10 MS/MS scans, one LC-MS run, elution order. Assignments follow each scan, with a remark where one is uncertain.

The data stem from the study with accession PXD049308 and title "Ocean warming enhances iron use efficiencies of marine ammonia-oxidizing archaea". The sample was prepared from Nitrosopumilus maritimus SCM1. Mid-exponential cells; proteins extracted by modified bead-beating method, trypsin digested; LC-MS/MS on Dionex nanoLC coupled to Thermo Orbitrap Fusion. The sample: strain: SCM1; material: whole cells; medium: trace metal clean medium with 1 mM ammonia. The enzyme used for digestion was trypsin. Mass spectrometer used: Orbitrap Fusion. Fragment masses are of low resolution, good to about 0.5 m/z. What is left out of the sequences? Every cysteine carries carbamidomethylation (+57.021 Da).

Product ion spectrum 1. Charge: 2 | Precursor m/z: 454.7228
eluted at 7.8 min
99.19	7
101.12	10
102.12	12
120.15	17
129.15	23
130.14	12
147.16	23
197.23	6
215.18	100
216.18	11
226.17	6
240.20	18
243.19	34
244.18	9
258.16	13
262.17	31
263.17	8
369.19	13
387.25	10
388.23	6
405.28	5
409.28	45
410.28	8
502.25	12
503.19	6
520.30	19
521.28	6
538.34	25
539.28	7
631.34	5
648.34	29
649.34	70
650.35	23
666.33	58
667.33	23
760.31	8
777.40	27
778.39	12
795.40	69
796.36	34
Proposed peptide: LEQEFDK
Match confidence: very high
Protein match: A-type ATP synthase subunit E (atpE, A9A2R1) | Location: 43-49 | Measured neutral mass: 907.431 Da
Assignments: 120.15 [imm. F], 129.15 [y1-H2O], 147.16 [y1], 215.18 [a2], 226.17 [b2-NH3], 243.19 [b2], 262.17 [y2], 409.28 [y3], 410.28 [y3 M+1], 520.30 [y4-H2O], 538.34 [y4], 539.28 [y4 M+1], 648.34 [y5-H2O], 649.34 [y5-NH3], 650.35 [y5-NH3 M+1], 666.33 [y5], 667.33 [y5 M+1], 777.40 [y6-H2O], 795.40 [y6], 796.36 [y6 M+1]

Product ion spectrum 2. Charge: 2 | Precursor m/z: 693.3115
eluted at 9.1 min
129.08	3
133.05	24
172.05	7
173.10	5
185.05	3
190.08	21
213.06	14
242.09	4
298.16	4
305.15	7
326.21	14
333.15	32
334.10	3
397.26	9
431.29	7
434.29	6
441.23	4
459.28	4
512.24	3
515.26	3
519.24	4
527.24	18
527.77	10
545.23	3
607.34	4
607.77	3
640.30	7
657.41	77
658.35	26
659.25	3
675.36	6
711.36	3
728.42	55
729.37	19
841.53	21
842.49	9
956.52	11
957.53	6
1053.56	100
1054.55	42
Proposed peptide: DGCPDIAPEQQR
Match confidence: very high
Measured neutral mass: 1384.608 Da
Assignments: 173.10 [b2], 305.15 [a3], 333.15 [b3], 431.29 [y3], 527.24 [b5-H2O], 527.77 [y9 2+], 545.23 [b5], 607.34 [y10 2+], 657.41 [y5], 658.35 [b6], 659.25 [b6 M+1], 728.42 [y6], 729.37 [b7], 841.53 [y7], 842.49 [y7 M+1], 956.52 [y8], 957.53 [y8 M+1], 1053.56 [y9], 1054.55 [y9 M+1]

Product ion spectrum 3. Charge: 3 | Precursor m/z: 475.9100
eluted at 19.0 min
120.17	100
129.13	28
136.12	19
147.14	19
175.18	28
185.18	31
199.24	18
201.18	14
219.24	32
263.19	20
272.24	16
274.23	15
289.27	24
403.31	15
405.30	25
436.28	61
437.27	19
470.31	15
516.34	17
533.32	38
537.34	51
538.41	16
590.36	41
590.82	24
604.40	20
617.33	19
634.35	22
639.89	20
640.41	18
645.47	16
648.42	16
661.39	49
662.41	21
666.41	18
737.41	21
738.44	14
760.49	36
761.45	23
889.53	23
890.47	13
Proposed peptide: FVRIEDETFNR
Match confidence: very high
Measured neutral mass: 1424.708 Da
Assignments: 120.17 [imm. F], 175.18 [y1], 219.24 [a2], 272.24 [y2-NH3], 289.27 [y2], 403.31 [b3], 436.28 [y3], 437.27 [y3 M+1], 470.31 [parent-H2O 3+], 516.34 [b4], 537.34 [y4], 538.41 [y4 M+1], 590.36 [y9 2+], 617.33 [b10-H2O 2+], 639.89 [y10 2+], 645.47 [b5], 648.42 [y5-H2O], 666.41 [y5], 760.49 [b6], 761.45 [b6 M+1], 889.53 [b7], 890.47 [b7 M+1]

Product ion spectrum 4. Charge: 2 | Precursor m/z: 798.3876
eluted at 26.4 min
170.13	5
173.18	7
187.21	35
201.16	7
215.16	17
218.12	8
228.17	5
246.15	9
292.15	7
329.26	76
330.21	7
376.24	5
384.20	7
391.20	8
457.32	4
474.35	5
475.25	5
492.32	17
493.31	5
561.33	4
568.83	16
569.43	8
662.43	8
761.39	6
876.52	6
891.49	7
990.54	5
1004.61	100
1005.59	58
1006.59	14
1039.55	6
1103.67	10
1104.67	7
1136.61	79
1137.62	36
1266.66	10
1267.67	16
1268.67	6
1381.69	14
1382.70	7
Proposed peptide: TINMPYDVTAEDVK
Match confidence: very high
Protein match: Vitamin B12-dependent ribonucleotide reductase (Nmar_1627, A9A645) | Location: 751-764 | Measured neutral mass: 1594.761 Da
Assignments: 187.21 [a2], 215.16 [b2], 228.17 [y2-H2O], 246.15 [y2], 329.26 [b3], 561.33 [y5], 568.83 [y10 2+], 662.43 [y6], 761.39 [y7], 876.52 [y8], 1039.55 [y9], 1136.61 [y10], 1137.62 [y10 M+1], 1267.67 [y11], 1268.67 [y11 M+1], 1381.69 [y12], 1382.70 [y12 M+1]

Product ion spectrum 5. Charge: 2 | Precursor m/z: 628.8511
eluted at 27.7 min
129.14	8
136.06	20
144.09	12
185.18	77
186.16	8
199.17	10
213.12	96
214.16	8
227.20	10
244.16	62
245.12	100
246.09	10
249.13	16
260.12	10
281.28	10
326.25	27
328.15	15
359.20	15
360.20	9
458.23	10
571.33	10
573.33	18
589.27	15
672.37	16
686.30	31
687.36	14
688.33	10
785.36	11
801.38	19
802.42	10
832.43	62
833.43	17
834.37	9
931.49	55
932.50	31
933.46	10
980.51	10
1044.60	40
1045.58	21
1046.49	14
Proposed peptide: VLIVCVVDDPK
Match confidence: very high
Protein match: Nitrogen regulatory protein P-II (Nmar_1317, A9A2H4) | Location: 51-61 | Measured neutral mass: 1255.688 Da
Assignments: 129.14 [y1-H2O], 185.18 [a2], 213.12 [b2], 227.20 [y2-NH3], 244.16 [y2], 326.25 [b3], 359.20 [y3], 573.33 [y5], 672.37 [y6], 832.43 [y7], 833.43 [y7 M+1], 931.49 [y8], 932.50 [y8 M+1], 1044.60 [y9], 1045.58 [y9 M+1]

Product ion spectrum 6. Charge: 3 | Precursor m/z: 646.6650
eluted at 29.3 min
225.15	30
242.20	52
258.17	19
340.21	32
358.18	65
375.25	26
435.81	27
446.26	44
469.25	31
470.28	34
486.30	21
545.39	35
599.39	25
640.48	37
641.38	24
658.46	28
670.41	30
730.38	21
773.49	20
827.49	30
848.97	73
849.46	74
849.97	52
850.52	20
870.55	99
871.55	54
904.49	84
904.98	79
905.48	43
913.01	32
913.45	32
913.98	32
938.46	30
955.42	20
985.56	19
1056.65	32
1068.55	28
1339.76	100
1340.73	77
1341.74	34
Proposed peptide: IQGYHPWADPDIVAVEK
Match confidence: very high
Protein match: Acetolactate synthase (Nmar_1072, A9A4J0) | Location: 182-198 | Measured neutral mass: 1936.973 Da
Assignments: 225.15 [b2-NH3], 242.20 [b2], 258.17 [y2-H2O], 375.25 [y3], 435.81 [y8 2+], 446.26 [y4], 545.39 [y5], 599.39 [b5], 658.46 [y6], 670.41 [y12 2+], 773.49 [y7], 848.97 [y15 2+], 870.55 [y8], 871.55 [y8 M+1], 913.45 [y16 2+], 985.56 [y9], 1056.65 [y10], 1068.55 [b9], 1339.76 [y12], 1340.73 [y12 M+1]

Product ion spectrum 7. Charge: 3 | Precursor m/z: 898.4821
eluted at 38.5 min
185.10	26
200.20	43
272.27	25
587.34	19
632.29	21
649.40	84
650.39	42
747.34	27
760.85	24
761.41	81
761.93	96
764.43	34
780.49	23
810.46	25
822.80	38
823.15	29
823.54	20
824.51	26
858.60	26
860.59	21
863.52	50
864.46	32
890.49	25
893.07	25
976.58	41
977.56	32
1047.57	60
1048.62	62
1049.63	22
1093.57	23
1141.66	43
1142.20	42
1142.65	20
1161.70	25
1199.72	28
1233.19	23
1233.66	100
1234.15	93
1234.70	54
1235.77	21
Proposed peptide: DLDGNPLKVTFQAVVDNLATIANHK
Match confidence: low
Measured neutral mass: 2692.424 Da
Assignments: 747.34 [y14 2+], 822.80 [y23 3+], 1047.57 [b20-H2O 2+], 1233.19 [y23 2+]

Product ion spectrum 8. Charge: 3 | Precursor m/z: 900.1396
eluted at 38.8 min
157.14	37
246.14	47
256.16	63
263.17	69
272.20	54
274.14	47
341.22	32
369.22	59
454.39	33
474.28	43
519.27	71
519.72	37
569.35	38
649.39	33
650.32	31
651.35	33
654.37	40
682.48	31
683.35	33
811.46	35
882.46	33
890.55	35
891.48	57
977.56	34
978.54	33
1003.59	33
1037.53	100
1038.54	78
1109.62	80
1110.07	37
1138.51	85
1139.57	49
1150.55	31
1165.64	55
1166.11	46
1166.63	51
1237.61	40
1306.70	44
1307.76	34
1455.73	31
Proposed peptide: GVVILLSDGVHNSGLVTPEEATEYAK
Match confidence: high
Protein match: von Willebrand factor type A (Nmar_1641, A9A1M2) | Location: 187-212 | Measured neutral mass: 2697.397 Da
Assignments: 157.14 [b2], 256.16 [b3], 369.22 [b4], 519.27 [y9 2+], 682.48 [b7 or y6], 811.46 [y7], 1037.53 [y9], 1038.54 [y9 M+1], 1138.51 [y10], 1139.57 [y10 M+1], 1165.64 [y22 2+], 1237.61 [y11]

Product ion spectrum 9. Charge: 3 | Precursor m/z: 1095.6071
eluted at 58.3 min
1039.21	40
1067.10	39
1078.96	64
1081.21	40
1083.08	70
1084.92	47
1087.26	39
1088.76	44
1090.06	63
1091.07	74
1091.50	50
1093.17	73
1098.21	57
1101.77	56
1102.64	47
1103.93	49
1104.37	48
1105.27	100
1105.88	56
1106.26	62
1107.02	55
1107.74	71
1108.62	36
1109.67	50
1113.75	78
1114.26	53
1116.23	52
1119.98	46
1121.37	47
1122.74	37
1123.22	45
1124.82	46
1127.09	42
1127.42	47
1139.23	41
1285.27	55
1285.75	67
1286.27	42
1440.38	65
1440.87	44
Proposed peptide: NYEPLVTEITSLGTAAGIVESVKPGGLVAIGTK
Match confidence: low
Measured neutral mass: 3283.799 Da
Assignments: 1113.75 [y24 2+], 1123.22 [b22 2+], 1285.27 [y27 2+]

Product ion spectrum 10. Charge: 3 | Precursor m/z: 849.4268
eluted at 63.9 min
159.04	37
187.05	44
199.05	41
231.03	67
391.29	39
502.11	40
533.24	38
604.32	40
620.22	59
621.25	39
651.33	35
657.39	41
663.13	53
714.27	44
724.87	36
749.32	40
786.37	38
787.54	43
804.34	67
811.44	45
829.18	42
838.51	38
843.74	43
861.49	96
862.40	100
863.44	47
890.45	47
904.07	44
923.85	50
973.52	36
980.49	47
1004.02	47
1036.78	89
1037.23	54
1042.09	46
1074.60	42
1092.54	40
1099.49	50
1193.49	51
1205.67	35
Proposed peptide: SGEGGVGENILSQLLTEIEDGVSSR
Match confidence: high
Protein match: AAA family ATPase, CDC48 subfamily (Nmar_1223, A9A5W4) | Location: 562-586 | Measured neutral mass: 2545.259 Da
Assignments: 620.22 [y6], 749.32 [y7], 843.74 [parent-H2O 3+], 862.40 [y8], 863.44 [y8 M+1], 1092.54 [y10], 1099.49 [b22 2+], 1205.67 [y11]